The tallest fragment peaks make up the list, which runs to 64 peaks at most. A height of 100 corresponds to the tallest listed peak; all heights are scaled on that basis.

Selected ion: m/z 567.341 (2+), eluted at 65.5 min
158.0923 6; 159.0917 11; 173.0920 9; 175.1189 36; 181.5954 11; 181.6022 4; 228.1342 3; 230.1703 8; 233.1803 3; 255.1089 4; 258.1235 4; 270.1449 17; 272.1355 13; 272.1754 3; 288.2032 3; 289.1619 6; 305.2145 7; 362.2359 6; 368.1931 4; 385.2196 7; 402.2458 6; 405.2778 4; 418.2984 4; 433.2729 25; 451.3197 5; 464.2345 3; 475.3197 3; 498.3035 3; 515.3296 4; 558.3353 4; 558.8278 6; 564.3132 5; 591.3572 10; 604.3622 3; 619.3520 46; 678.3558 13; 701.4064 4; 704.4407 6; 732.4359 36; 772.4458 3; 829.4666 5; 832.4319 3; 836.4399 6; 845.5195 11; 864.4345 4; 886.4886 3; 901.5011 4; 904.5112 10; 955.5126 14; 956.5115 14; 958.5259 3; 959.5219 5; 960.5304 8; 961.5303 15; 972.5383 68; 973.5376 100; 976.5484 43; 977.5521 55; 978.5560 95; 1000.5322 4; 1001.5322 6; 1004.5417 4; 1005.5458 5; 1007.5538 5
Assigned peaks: 175.1189 -> y1 | 289.1619 -> y2 | 402.2458 -> y3 | 515.3296 -> y4 | 701.4064 -> y5 | 772.4458 -> y6 | 362.2359 -> b1 | 433.2729 -> b2 | 619.3520 -> b3 | 732.4359 -> b4 | 845.5195 -> b5 | 158.0923 -> y1-NH3 | 272.1355 -> y2-NH3 | 385.2196 -> y3-NH3 | 498.3035 -> y4-NH3 | 405.2778 -> a2 | 591.3572 -> a3 | 704.4407 -> a4 | 558.3353 -> p-H2O++ | 558.8278 -> p-NH3++ | 159.0917 -> imm W | 305.2145 -> whole tag
Peptide: [TMTpro]-GAWILNR
Reliability: 0.99
Modifications: a TMTpro tag on the N-terminus
Monoisotopic mass: 1132.6678 Da
Intensity explained: 31%
Bonds covered: 6 of 6
Protein: Flavin-containing monooxygenase 5 (Fmo5, P97872)
Organism: Mus musculus
Neutral mass: 1132.667 Da
Order taken from the database: none

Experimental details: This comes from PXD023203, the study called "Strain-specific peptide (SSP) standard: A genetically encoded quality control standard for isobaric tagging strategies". The sample originates from Mus musculus. Enzyme used for proteolysis: trypsin. Recorded with HCD fragmentation (instrument: Orbitrap Eclipse).